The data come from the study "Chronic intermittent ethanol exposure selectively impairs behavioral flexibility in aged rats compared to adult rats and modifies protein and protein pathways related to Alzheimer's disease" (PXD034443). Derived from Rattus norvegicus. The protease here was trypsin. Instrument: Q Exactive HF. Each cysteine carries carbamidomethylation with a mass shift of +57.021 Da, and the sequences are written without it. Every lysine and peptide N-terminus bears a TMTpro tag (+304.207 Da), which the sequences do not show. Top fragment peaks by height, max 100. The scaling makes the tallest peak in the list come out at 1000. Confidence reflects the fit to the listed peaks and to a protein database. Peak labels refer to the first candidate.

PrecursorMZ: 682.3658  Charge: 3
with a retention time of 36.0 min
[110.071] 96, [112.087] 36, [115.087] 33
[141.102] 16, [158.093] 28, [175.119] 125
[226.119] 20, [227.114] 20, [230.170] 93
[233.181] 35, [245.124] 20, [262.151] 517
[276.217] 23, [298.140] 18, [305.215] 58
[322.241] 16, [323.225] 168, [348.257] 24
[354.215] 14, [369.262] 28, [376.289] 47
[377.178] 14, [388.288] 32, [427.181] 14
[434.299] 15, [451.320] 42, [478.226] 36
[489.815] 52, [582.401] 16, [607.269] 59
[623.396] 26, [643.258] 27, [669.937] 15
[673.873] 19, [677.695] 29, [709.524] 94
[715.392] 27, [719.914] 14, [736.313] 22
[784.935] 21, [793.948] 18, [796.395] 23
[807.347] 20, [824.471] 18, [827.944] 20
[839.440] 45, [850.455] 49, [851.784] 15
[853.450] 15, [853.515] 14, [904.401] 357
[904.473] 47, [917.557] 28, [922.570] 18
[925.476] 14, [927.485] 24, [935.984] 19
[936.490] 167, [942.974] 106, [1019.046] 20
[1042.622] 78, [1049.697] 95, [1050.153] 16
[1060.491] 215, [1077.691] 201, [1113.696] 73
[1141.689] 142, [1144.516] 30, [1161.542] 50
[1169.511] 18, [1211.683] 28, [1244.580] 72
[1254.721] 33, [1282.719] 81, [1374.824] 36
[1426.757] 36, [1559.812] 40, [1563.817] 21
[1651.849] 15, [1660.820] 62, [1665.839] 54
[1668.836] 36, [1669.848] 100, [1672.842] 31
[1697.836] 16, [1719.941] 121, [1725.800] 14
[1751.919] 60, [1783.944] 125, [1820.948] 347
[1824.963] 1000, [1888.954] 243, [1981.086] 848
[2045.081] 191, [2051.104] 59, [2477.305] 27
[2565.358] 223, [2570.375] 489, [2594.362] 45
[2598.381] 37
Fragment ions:
175.119: y1 +R
262.151: y2 +S
377.178: y3 +D
478.226: y4 +T
607.269: y5 +E
736.313: y6 +E
807.347: y7 +A
904.401: y8 +P
1060.491: y10 +GV
1161.542: y11 +T
369.262: b1(2+) +K
1042.622: b4 +M[Oxidation]TG
1141.689: b5 +V
719.914: b8(2+) +PAE
1783.944: b11 +ETD
935.984: b12(2+) +S
158.093: y1-NH3
245.124: y2-NH3
1144.516: y11-NH3
1244.580: y12-CH4SO
1077.691: b5-CH4SO
1374.824: b8-CH4SO
1719.941: b11-CH4SO
927.485: b12-NH3(2+)
709.524: a1
1113.696: a5
2045.081: prec
298.140: internal PAE
427.181: internal PAEE
643.258: internal PAEETD
112.087: Imm-R-NH3
305.215: whole tag
Candidate peptides:
1. KM[Oxidation]TGVPAEETDSR, probability 99%
Formula: C73[13C]14H147N19[15N]4O30S; Share of listed intensity explained: 34%; Bond coverage: 12 of 12; Observed mass: 2044.076 Da; Residues the ladder does not order: none